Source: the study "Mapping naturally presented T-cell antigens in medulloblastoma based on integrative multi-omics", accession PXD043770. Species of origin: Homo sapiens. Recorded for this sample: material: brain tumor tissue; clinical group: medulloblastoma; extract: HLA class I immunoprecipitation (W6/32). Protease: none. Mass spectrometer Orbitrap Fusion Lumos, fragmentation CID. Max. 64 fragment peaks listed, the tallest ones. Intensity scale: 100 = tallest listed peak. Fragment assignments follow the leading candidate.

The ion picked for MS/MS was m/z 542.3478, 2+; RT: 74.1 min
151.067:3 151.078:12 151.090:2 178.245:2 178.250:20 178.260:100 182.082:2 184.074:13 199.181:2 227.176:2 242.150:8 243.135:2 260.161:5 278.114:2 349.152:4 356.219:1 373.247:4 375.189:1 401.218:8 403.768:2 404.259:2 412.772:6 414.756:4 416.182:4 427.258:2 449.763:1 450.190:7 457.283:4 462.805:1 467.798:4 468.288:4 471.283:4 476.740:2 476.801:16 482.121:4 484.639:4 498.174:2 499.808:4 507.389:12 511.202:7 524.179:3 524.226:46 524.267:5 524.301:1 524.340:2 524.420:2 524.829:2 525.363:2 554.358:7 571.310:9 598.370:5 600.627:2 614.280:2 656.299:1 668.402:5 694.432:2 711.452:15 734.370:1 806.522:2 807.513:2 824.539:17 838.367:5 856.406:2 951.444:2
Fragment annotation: y2 = 260.161, y3 = 373.247, b6 = 711.452, b7 = 824.539, b7^2 = 412.772, b8^2 = 476.801, y2-18 = 242.150, y2-17 = 243.135, y3-17 = 356.219, b6-17 = 694.432, b7-18 = 806.522, b7-17 = 807.513, b7-18^2 = 403.768, b7-17^2 = 404.259, b8-18^2 = 467.798, b8-17^2 = 468.288
Top candidate: KKVVQQLQL
ID confidence: fair
Could also be: QRSLLLLQL - speculative
More than one sequence is compatible with the scan.